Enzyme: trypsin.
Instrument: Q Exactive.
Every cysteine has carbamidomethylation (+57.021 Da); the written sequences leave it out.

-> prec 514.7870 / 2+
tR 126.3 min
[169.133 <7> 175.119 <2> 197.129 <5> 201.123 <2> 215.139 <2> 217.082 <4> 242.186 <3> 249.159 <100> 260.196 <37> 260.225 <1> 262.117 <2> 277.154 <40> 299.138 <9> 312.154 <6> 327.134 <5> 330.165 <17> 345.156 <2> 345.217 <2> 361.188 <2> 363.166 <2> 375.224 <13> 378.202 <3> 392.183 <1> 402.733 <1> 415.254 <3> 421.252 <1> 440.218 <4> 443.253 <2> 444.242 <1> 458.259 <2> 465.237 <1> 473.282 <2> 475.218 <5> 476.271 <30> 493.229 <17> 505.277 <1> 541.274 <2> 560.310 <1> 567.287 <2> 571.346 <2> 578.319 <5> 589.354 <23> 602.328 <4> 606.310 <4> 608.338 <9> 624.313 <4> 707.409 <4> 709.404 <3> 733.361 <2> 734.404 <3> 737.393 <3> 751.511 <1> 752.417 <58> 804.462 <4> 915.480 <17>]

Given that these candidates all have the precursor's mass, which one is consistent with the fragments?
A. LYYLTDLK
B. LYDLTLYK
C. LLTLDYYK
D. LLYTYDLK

Option: A; peptide: LYYLTDLK.

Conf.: 0.99
Identified fragments:
internal LT-H2O 197.129
internal LT 215.139
internal TD 217.082
y2-H2O 242.186
a2 249.159
y2 260.196
b2 277.154
internal YY-CO 299.138
internal LTD-H2O 312.154
internal YY 327.134
internal LTD 330.165
y3 375.224
internal YLT 378.202
b3 440.218
y4-H2O 458.259
y4 476.271
internal YLTD 493.229
y5-H2O 571.346
y5 589.354
y6-H2O 734.404
y6 752.417
y7 915.480
Likely interfering peptide: GGTTHLGLPVFNTVK, charge 3, m/z 514.29; its peaks: b6 567.287, y5 608.338, b7 624.313, y6 707.409, b8 737.393, y7 804.462